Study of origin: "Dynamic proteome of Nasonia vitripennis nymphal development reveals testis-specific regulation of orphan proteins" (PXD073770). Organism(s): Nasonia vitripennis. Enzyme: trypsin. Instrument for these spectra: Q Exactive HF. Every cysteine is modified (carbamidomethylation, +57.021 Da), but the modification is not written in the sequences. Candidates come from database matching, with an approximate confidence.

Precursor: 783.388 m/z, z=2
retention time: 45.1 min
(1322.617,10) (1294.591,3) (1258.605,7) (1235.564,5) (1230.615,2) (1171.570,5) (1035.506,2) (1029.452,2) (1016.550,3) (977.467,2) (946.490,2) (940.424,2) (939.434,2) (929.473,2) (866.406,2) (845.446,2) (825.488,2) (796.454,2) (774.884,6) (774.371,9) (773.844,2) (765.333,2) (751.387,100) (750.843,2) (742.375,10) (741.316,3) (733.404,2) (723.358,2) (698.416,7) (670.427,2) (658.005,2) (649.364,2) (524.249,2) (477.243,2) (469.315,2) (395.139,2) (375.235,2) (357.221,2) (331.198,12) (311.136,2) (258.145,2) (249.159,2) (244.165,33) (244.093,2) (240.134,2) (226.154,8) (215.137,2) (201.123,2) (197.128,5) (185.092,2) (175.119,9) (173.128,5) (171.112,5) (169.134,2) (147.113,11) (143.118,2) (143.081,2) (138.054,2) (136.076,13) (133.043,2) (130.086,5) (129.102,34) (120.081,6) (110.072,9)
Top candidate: SIRDIIM(+15.99)TCESPK, probability 99%
Elemental formula: C64H112N18O23S2
Matched intensity: 69%
Backbone bonds with an ion: 8 of 12
Source protein: Ferritin (100116376, A0A7M6UVZ8)
Residues: 144-156
Taxon: Nasonia vitripennis
Measured neutral mass: 1564.761 Da
Marked peaks: 129.102 -> y1-H2O, 130.086 -> y1-NH3, 133.043 -> immonium C(cam), 147.113 -> y1, 173.128 -> a2, 201.123 -> b2, 226.154 -> y2-H2O, 244.165 -> y2, 331.198 -> y3, 357.221 -> b3, 670.427 -> a6, 698.416 -> b6, 751.387 -> precursor-CH4SO^2, 774.371 -> precursor-H2O^2, 774.884 -> precursor-NH3^2, 845.446 -> b7, 929.473 -> b8-NH3, 946.490 -> b8, 1171.570 -> b10-CH4SO, 1235.564 -> b10, 1258.605 -> b11-CH4SO, 1322.617 -> b11